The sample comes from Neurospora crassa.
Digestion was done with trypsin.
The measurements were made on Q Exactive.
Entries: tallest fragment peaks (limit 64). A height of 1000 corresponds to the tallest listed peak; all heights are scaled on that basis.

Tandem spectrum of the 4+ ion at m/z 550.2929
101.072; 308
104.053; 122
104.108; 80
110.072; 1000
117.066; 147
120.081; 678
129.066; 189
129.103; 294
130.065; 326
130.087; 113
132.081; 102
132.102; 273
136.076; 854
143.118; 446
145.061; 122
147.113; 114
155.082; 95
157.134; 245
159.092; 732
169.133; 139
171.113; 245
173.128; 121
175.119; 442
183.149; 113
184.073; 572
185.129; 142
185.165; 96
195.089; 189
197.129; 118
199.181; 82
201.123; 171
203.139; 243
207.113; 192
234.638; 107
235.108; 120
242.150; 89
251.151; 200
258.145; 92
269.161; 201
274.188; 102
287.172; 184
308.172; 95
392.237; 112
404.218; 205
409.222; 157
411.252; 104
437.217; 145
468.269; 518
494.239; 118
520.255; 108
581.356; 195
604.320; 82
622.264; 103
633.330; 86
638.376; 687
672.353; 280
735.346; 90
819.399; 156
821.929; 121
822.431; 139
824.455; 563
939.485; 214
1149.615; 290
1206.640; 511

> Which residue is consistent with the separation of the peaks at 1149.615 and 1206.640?
The peaks are 57.025 apart, matching glycine (G) with residue mass 57.021.

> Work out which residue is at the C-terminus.
Residue: arginine (R).

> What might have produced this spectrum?
GAIGSGIADLHGPLDWGLGHVR (confidence 0.99)

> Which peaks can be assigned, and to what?
immonium H 110.072
immonium W 159.092
y6 638.376
y7 824.455
y4 468.269
y11 1206.640
int IG-CO 143.118
y1 175.119
a2 101.072
y10 1149.615
y12++ 672.353
int AI-CO 157.134
int IG 171.113
y8 939.485
y7-NH3++ 404.218
int LH 251.151
y5 581.356
int HG 195.089
b2 129.066
int GS-CO 117.066
int ADLH 437.217
int AI 185.129
y15++ isotope 822.431
int GS 145.061
y15++ 821.929
y4++ 234.638
y2 274.188
int GP 155.082
int LHG 308.172
int IGS 258.145
b3 242.150

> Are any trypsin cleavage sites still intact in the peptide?
Zero missed sites.